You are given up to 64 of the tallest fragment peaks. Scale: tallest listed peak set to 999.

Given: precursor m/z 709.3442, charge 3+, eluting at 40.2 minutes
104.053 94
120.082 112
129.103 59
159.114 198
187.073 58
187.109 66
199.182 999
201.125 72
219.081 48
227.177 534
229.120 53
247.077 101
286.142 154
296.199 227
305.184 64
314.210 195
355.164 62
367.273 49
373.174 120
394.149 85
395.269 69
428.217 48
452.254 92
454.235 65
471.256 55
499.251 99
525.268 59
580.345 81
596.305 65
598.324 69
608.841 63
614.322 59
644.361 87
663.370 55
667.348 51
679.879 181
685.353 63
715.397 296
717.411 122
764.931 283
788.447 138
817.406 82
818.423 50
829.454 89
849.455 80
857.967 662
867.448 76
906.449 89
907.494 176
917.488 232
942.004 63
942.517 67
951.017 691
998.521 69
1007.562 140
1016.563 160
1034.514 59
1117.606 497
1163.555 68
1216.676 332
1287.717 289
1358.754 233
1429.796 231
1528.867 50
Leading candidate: MDFVEELVEQGADGMATRK (high)
Mods: none; Elemental formula: C89H144N24O32S2; Monoisotopic mass: 2124.9820 Da; From protein: Transcriptional regulator (C3Y92_02630, A0A4V0YQG2); Location: 117-135; Observed mass: 2125.011 Da; Residues whose order the peaks leave open: M1-D2, E5-V8, G11-D13, G14-K19
Interpreted peaks:
104.053 94 immonium M
120.082 112 immonium F
129.103 59 y1-H2O
159.114 198 ?
187.073 58 ?
187.109 66 ?
199.182 999 ?
201.125 72 ?
219.081 48 a2
227.177 534 ?
229.120 53 ?
247.077 101 b2
286.142 154 ?
296.199 227 ?
305.184 64 ?
314.210 195 ?
355.164 62 ?
367.273 49 ?
373.174 120 ?
394.149 85 b3
395.269 69 ?
428.217 48 ?
452.254 92 ?
454.235 65 ?
471.256 55 ?
499.251 99 ?
525.268 59 ?
580.345 81 ?
596.305 65 ?
598.324 69 ?
608.841 63 ?
614.322 59 ?
644.361 87 ?
663.370 55 y6
667.348 51 ?
679.879 181 ?
685.353 63 ?
715.397 296 ?
717.411 122 ?
764.931 283 ?
788.447 138 ?
817.406 82 y15²⁺
818.423 50 ?
829.454 89 ?
849.455 80 ?
857.967 662 ?
867.448 76 ?
906.449 89 y9
907.494 176 ?
917.488 232 ?
942.004 63 ?
942.517 67 ?
951.017 691 ?
998.521 69 ?
1007.562 140 ?
1016.563 160 ?
1034.514 59 y10
1117.606 497 ?
1163.555 68 y11
1216.676 332 ?
1287.717 289 ?
1358.754 233 ?
1429.796 231 ?
1528.867 50 ?
Looks chimeric with: ILSVGEVAAAVTVEAHKFSAK/3 at m/z 709.74, with b2 (227.177), y3 (305.184), b3 (314.210), y4 (452.254), y6 (717.411), y7 (788.447), y8 (917.488), y9 (1016.563), y10 (1117.606), y11 (1216.676), y12 (1287.717), y13 (1358.754), y14 (1429.796), y15 (1528.867)

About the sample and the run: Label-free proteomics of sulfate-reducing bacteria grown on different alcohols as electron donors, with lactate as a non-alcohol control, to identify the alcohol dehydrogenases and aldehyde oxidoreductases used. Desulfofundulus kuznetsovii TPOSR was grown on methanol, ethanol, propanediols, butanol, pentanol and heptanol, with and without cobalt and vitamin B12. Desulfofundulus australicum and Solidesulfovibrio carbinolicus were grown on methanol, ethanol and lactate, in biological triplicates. Proteolytic enzyme: trypsin. These are HCD spectra acquired on Orbitrap Exploris 480.